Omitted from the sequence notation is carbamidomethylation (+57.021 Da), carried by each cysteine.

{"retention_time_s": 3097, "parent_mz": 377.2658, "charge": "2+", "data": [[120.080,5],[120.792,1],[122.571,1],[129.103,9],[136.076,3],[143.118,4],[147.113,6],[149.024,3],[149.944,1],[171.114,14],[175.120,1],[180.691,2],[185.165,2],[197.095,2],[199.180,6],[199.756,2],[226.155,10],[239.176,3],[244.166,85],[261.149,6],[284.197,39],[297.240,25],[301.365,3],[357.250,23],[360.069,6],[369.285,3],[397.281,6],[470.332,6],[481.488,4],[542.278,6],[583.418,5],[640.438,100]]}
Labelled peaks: 147.113 y1+, 244.166 y2+, 357.250 y3+, 470.332 y4+, 583.418 y5+, 640.438 y6+, 171.114 b2+, 284.197 b3+, 397.281 b4+, 129.103 y1-H2O+, 226.155 y2-H2O+, 143.118 a2+, 369.285 a4+
Sequence: IGLILPK
Match confidence: high, 99%
PTMs: none
Monoisotopic mass: 752.5160 Da
Mass error: +1.4 ppm
Share of listed intensity explained: 79%
Backbone bonds with an ion: 6 of 6
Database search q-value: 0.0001
From protein: Diacylglycerol kinase (PF3D7_1471400, Q8IKC5)
Protein's organism: Plasmodium falciparum
Neutral mass: 752.517 Da
Residues whose order the peaks leave open: none

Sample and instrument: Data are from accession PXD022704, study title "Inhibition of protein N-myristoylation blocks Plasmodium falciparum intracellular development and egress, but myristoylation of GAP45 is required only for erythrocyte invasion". Species of origin: Plasmodium falciparum 3D7. The study tests how inhibiting N-myristoyltransferase with IMP-1002 during schizogony affects protein myristoylation in synchronized blood-stage Plasmodium falciparum. Parasites were metabolically labelled with the myristic acid analogue YnMyr for 11 hours (34 to 45 hours post-invasion) in the presence of IMP-1002 or DMSO. Labelled proteins were click-tagged, enriched on neutravidin and quantified label-free, with 3 biological replicates each injected 3 times. Proteolytic enzyme: trypsin. These spectra were measured on Q Exactive.